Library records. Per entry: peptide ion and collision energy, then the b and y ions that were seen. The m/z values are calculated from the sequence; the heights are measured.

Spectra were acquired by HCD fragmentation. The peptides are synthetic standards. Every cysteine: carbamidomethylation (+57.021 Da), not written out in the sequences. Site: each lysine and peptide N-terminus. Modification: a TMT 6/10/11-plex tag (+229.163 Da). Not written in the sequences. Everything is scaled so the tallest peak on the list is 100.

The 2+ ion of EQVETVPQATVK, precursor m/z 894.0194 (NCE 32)
359.213;16 "b1"
376.276;31 "y1"
436.774;1 "y6++"
475.344;10 "y2"
487.271;20 "b2"
576.392;13 "y3"
586.340;15 "b3"
647.429;9 "y4"
715.382;25 "b4"
775.488;3 "y5"
816.430;39 "b5"
872.540;100 "y6"
915.498;58 "b6"
971.609;9 "y7"
1072.656;10 "y8"
1140.610;3 "b8"
1201.699;10 "y9"
1211.647;4 "b9"
1300.767;5 "y10"
1312.695;3 "b10"
1411.763;4 "b11"
1428.826;4 "y11"

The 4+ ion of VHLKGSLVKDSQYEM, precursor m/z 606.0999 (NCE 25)
150.058;19 "y1"
279.101;5 "y2"
398.597;3 "b7+++"
431.620;3 "b8+++"
442.164;5 "y3"
468.823;1 "b4++"
550.706;17 "b9+++"
589.048;16 "b10+++"
597.392;2 "b7++"
618.059;14 "b11+++"
646.926;1 "b8++"
660.745;100 "b12+++"
715.100;69 "b13+++"
758.114;65 "b14+++"

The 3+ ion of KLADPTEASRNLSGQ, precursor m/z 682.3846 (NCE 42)
147.076;6 "y1"
204.098;3 "y2"
291.130;2 "y3"
294.218;15 "b1++"
350.760;13 "b2++"
386.278;13 "b3++"
443.792;100 "b4++"
492.318;2 "b5++"
542.842;3 "b6++"
587.428;5 "b1"
607.363;6 "b7++"
642.882;3 "b8++"
674.358;1 "y6"
686.398;1 "b9++"
700.512;1 "b2"
761.390;2 "y7"
771.549;1 "b3"
832.427;5 "y8"
886.576;5 "b4"
961.470;2 "y9"
1062.517;2 "y10"
1159.570;22 "y11"

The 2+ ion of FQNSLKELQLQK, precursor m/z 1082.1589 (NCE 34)
376.276;100 "y1"
377.239;29 "b1"
504.334;59 "y2"
505.297;24 "b2"
617.418;50 "y3"
619.340;21 "b3"
653.382;10 "b7++"
672.934;14 "y7++"
706.372;24 "b4"
709.924;13 "b8++"
729.476;13 "y8++"
745.477;35 "y4"
772.992;19 "y9++"
773.953;45 "b9++"
819.456;15 "b5"
830.014;17 "y10++"
830.495;40 "b10++"
858.561;42 "y5"
894.043;39 "y11++"
894.525;68 "b11++"
987.604;31 "y6"
1176.714;21 "b6"
1305.757;25 "b7"
1344.861;19 "y7"
1418.841;16 "b8"
1457.946;5 "y8"
1544.978;7 "y9"
1546.899;20 "b9"
1659.021;6 "y10"
1659.983;10 "b10"
1788.042;8 "b11"

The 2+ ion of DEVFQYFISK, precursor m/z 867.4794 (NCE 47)
345.197;63 "b1"
376.276;16 "y1"
463.308;23 "y2"
474.240;100 "b2"
573.308;40 "b3"
576.392;7 "y3"
720.377;19 "b4"
723.460;4 "y4"
848.435;18 "b5"
886.524;2 "y5"
1011.498;4 "b6"